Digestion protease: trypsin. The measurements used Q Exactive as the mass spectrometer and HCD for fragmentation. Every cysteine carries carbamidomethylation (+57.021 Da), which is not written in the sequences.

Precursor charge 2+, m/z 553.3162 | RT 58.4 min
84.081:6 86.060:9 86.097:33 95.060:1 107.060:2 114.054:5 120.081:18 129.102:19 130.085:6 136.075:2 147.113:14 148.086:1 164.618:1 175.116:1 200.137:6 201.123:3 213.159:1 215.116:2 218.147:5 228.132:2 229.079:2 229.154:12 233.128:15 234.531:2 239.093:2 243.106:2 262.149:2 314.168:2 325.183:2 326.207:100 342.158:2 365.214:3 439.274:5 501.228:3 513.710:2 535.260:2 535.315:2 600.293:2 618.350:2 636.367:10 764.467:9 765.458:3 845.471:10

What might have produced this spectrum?
1) [Acetyl]-ADIKTGIFAK: near certain, 99%

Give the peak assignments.
- imm K-NH3, 84.08
- a1, 86.06
- imm L/I, 86.10
- b1, 114.05
- imm F, 120.08
- y1-H2O, 129.10
- y1-NH3, 130.09
- y1, 147.11
- y2-H2O, 200.14
- y2-NH3, 201.12
- y2, 218.15
- b2, 229.08
- a3, 314.17
- b3, 342.16
- y3, 365.21
- y8^2, 439.27
- y5, 535.32
- y6-H2O, 618.35
- y6, 636.37
- y7, 764.47

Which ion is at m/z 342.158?
The peak at m/z 342.158 comes from b3, that is, the first 3 residues (ADI), charge 1+.

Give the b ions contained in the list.
b1, b2 and b3.

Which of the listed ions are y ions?
y1, y2, y3, y5, y6, y7 and y8.

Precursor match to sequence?
Against the calculated m/z of 553.3162, the error is -0.1 ppm.